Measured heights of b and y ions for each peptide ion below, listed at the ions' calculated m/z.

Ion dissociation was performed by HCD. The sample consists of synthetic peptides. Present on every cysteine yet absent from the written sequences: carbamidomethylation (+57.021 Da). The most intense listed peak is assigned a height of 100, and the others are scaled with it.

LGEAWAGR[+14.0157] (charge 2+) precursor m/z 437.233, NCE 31
171.113 / 38 b2
189.135 / 39 y1
246.156 / 18 y2
252.140 / 4 y4++
300.155 / 18 b3
317.193 / 47 y3
371.193 / 4 b4
503.272 / 69 y4
557.272 / 5 b5
574.310 / 72 y5
685.330 / 4 b7
703.352 / 31 y6
760.374 / 100 y7

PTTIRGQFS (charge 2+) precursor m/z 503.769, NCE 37
106.050 / 6 y1
199.108 / 13 b2
253.118 / 6 y2
300.155 / 2 b3
377.714 / 5 b7++
569.341 / 2 b5
594.299 / 8 y5
626.362 / 3 b6
707.383 / 15 y6
754.421 / 18 b7
808.431 / 75 y7
901.489 / 2 b8
909.479 / 100 y8

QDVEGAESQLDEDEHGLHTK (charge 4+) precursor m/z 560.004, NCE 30
147.113 / 11 y1
244.093 / 8 b2
248.160 / 11 y2
343.161 / 4 b3
385.219 / 4 y3
411.217 / 4 y7++
431.874 / 2 y11+++
468.730 / 7 y8++
472.204 / 4 b4
503.571 / 3 y13+++
529.225 / 18 b5
533.252 / 25 y9++
555.325 / 11 y5
590.765 / 75 y10++
600.262 / 20 b6
647.307 / 100 y11++
692.384 / 11 y6
729.305 / 18 b7
754.852 / 34 y13++
821.426 / 3 y7
936.453 / 8 y8
1065.496 / 3 y9
1172.507 / 2 b11
1180.523 / 7 y10
1293.607 / 2 y11

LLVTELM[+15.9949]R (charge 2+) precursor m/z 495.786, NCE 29
175.119 / 3 y1
227.175 / 66 b2
322.154 / 2 y2
326.244 / 5 b3
333.168 / 2 y5++
382.702 / 6 y6++
427.292 / 2 b4
435.238 / 9 y3
439.244 / 2 y7++
564.281 / 16 y4
665.329 / 69 y5
764.397 / 100 y6
877.481 / 11 y7

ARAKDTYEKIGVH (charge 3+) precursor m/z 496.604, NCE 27
156.077 / 100 y1
255.145 / 5 y2
271.656 / 5 b5++
277.176 / 6 y5++
312.167 / 17 y3
322.180 / 6 b6++
403.711 / 16 b7++
423.229 / 19 y7++
425.251 / 22 y4
427.278 / 7 b4
468.233 / 16 b8++
473.753 / 64 y8++
532.280 / 33 b9++
542.305 / 53 b5
553.346 / 30 y5
588.822 / 25 b10++
617.333 / 18 b11++
630.833 / 8 y11++
643.352 / 10 b6
666.867 / 86 b12++
682.388 / 34 y6
806.416 / 7 b7
935.458 / 16 b8

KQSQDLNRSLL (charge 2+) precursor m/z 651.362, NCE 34
132.102 / 5 y1
245.186 / 4 y2
257.161 / 22 b2
344.193 / 6 b3
472.251 / 2 b4
485.757 / 6 b8++
488.319 / 7 y4
529.273 / 10 b9++
585.815 / 16 b10++
587.278 / 9 b5
602.362 / 18 y5
700.362 / 2 b6
715.446 / 38 y6
814.405 / 1 b7
830.473 / 23 y7
958.532 / 16 y8
1045.564 / 100 y9
1173.622 / 32 y10

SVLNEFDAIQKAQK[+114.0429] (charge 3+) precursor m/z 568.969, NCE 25
187.108 / 63 b2
261.156 / 31 y1
300.192 / 10 b3
358.706 / 3 y5++
389.214 / 8 y2
414.235 / 3 b4
415.248 / 4 y6++
450.767 / 3 y7++
460.251 / 8 y3
508.280 / 4 y8++
543.277 / 4 b5
581.814 / 15 y9++
588.346 / 15 y4
646.336 / 19 y10++
703.357 / 45 y11++
716.405 / 27 y5
722.875 / 2 b13++
759.899 / 100 y12++
805.373 / 2 b7
829.489 / 9 y6
876.410 / 3 b8
900.526 / 6 y7
1015.553 / 8 y8
1162.621 / 5 y9
1291.664 / 1 y10

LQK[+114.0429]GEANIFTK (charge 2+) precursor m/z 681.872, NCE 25
147.113 / 9 y1
242.150 / 43 b2
248.160 / 18 y2
371.198 / 2 b6++
395.229 / 25 y3
484.288 / 53 b3
508.313 / 5 y4
541.309 / 2 b4
561.301 / 73 y9++
608.820 / 2 b10++
622.356 / 8 y5
625.330 / 40 y10++
670.352 / 6 b5
693.393 / 17 y6
741.389 / 4 b6
822.436 / 9 y7
855.432 / 4 b7
879.457 / 99 y8
968.516 / 16 b8
1115.584 / 10 b9
1121.595 / 100 y9
1216.632 / 6 b10

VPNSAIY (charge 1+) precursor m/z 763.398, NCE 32
182.081 / 7 y1
197.128 / 27 b2
311.171 / 21 b3
398.203 / 28 b4
469.241 / 100 b5
582.325 / 56 b6
664.330 / 39 y6

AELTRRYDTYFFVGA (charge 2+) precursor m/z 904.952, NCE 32
201.087 / 7 b2
246.145 / 4 y3
393.213 / 4 y4
503.259 / 100 b8++
553.783 / 7 b9++
635.315 / 14 b10++
708.849 / 32 b11++
782.383 / 54 b12++
804.393 / 4 y7
804.912 / 36 y13++
831.917 / 25 b13++
860.428 / 18 b14++
869.433 / 54 y14++
1005.511 / 21 b8
1238.584 / 4 y10

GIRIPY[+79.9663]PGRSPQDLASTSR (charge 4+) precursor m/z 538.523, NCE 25
175.119 / 1 y1
225.619 / 1 y4++
262.151 / 2 y2
269.179 / 6 b5++
327.214 / 2 b3
363.199 / 7 y3
390.694 / 15 b6++
440.298 / 9 b4
450.231 / 32 y4
457.904 / 4 y13+++
468.238 / 1 b12+++
506.580 / 16 b13+++
521.268 / 41 y5
538.914 / 1 y14+++
544.275 / 1 b14+++
545.781 / 1 b9++
571.265 / 8 y15+++
589.298 / 1 b10++
634.352 / 5 y6
637.826 / 3 y12++
660.993 / 6 y17+++
686.352 / 23 y13++
701.853 / 11 b12++
749.379 / 5 y7
759.367 / 100 b13++
780.380 / 10 b6
815.909 / 27 b14++
851.427 / 8 b15++

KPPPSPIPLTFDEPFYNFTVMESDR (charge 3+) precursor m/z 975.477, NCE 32
175.119 / 44 y1
226.155 / 28 b2
290.146 / 6 y2
302.676 / 2 b6++
323.208 / 4 b3
377.178 / 39 y3
407.745 / 7 b8++
464.287 / 11 b9++
506.221 / 35 y4
507.293 / 7 b5
514.811 / 7 b10++
604.345 / 2 b6
637.261 / 75 y5
645.858 / 12 b12++
710.380 / 8 b13++
717.429 / 90 b7
736.329 / 54 y6
753.340 / 33 y12++
758.906 / 8 b14++
832.440 / 5 b15++
837.377 / 98 y7
913.972 / 3 b16++
927.566 / 35 b9
970.993 / 1 b17++
984.445 / 72 y8
1028.614 / 29 b10
1044.527 / 2 b18++
1098.488 / 100 y9
1175.682 / 16 b11
1261.552 / 70 y10
1274.627 / 2 b22++
1290.709 / 29 b12
1408.620 / 29 y11
1419.752 / 72 b13
1505.673 / 71 y12
1634.716 / 7 y13
1663.873 / 6 b15
1749.742 / 5 y14
1826.936 / 3 b16

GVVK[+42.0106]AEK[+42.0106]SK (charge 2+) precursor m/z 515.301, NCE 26
147.113 / 4 y1
157.097 / 21 b2
234.145 / 7 y2
256.166 / 13 b3
387.721 / 25 y6++
404.250 / 9 y3
426.271 / 10 b4
437.256 / 100 y7++
486.790 / 2 y8++
497.308 / 5 b5
533.293 / 19 y4
604.330 / 78 y5
626.351 / 2 b6
774.436 / 69 y6
796.456 / 3 b7
873.504 / 43 y7
883.488 / 2 b8

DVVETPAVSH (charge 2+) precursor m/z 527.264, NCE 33
156.077 / 34 y1
215.103 / 100 b2
243.109 / 60 y2
255.637 / 9 y5++
306.161 / 9 y6++
314.171 / 22 b3
342.177 / 16 y3
413.214 / 7 y4
420.217 / 2 y8++
443.214 / 5 b4
510.267 / 65 y5
544.261 / 1 b5
611.315 / 32 y6
740.357 / 19 y7
839.426 / 17 y8